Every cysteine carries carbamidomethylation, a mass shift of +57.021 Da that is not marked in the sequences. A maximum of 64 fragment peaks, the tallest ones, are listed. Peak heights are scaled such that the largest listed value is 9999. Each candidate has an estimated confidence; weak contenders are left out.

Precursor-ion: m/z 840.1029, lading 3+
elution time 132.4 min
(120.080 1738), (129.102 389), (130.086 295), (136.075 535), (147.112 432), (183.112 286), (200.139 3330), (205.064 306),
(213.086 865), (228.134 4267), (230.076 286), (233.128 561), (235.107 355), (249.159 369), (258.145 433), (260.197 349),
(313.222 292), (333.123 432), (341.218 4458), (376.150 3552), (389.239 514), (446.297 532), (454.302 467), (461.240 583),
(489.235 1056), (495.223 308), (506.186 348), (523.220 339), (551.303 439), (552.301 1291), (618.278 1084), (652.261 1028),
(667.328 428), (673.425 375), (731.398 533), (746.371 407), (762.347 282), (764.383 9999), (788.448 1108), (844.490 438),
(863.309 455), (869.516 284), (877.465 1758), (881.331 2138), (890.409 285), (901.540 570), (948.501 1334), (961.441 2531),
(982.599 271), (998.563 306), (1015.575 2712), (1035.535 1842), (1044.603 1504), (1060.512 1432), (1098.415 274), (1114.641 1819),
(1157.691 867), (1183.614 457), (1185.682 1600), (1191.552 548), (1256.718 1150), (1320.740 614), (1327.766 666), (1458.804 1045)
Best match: GM[Oxidation]QSSALAQAVMAAAVNIDNLSVIK
Probability correct: 99%
PTMs: oxidation on M2
Chemical formula: C106H184N30O36S2
Share of listed intensity explained: 27%
Residues the ladder does not order: G1-M2, S4-A8, N20-L21, S22-V23
Peak assignments: 129.102 (y1-H2O), 130.086 (y1-NH3), 147.112 (y1), 205.064 (b2), 260.197 (y2), 333.123 (b3), 446.297 (y4), 673.425 (y6), 762.347 (b8), 788.448 (y7), 890.409 (b9), 901.540 (y8), 961.441 (b10), 998.563 (y9-NH3), 1015.575 (y9), 1060.512 (b11), 1114.641 (y10), 1185.682 (y11), 1191.552 (b12), 1256.718 (y12), 1327.766 (y13), 1458.804 (y14)

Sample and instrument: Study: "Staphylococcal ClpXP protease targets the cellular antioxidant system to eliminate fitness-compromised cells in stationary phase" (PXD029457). organism=Staphylococcus aureus. Enzymatic digestion was performed using trypsin. Acquisition instrument: Orbitrap Fusion Lumos.